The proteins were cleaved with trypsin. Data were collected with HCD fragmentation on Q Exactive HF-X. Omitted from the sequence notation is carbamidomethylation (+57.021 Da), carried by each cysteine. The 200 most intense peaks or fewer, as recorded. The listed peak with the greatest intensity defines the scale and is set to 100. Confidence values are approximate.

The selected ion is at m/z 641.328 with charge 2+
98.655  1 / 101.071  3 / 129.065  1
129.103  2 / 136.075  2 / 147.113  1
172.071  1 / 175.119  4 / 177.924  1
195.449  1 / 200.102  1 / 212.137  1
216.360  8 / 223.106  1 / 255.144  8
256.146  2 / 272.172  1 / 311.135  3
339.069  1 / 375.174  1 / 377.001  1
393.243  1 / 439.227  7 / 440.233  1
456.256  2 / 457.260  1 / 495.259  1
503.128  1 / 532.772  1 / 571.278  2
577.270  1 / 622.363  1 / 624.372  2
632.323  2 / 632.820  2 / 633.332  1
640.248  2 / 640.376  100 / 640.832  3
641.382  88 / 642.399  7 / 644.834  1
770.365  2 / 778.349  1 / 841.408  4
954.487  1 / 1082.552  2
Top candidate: QAQLAAQHMQR, secure, 99%
Modifications: none; Molecular formula: C52H88N20O16S; Calculated monoisotopic mass: 1280.6408 Da; Share of listed intensity explained: 10%; Observed mass: 1280.641 Da; Residues whose order the peaks leave open: Q1-A2, A6-Q7, H8-Q10
Fragment assignments: 175.119 (y(1)), 841.408 (y(7)), 311.135 (b(3)-NH3), 101.071 (a(1)), 632.323 (prec-H2O²⁺), 632.820 (prec-H2O²⁺ isotope), 571.278 (y(4)), 1082.552 (y(9)), 770.365 (y(6)), 954.487 (y(8)), 200.102 (b(2)), 495.259 (b(5)-NH3)